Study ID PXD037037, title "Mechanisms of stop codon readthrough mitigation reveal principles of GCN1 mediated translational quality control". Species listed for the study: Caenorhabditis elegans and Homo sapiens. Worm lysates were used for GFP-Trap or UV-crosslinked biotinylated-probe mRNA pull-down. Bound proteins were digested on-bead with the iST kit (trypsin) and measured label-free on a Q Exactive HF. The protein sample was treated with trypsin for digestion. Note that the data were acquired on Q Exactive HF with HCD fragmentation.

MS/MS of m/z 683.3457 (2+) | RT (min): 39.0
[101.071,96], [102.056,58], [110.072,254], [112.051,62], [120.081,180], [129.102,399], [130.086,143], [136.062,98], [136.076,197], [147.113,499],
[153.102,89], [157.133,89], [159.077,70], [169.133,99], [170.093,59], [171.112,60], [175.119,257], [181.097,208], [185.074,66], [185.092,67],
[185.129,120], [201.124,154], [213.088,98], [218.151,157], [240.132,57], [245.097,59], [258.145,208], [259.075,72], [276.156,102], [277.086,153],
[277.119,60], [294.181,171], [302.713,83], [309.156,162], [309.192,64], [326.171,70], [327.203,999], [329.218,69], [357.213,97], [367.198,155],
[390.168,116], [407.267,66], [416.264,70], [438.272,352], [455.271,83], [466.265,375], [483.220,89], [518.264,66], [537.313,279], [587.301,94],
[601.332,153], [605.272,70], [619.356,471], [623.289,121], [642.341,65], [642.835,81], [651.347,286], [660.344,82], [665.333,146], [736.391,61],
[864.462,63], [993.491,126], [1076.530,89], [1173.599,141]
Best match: KPM[Oxidation]EQAVEYVR (90%)
Chemical formula: C59H96N16O19S; Precursor mass error: +0.7 ppm; Organism: Caenorhabditis elegans; Residues whose order the peaks leave open: K1-M3, A6-V10
Fragment ions: imm Q at 101.071 | imm E at 102.056 | imm Y at 136.076 | y1 at 175.119 | b3-CH4SO at 309.192 | precursor-CH4SO++ at 651.347 | y6 at 736.391 | y7 at 864.462 | y8 at 993.491 | y9-CH4SO at 1076.530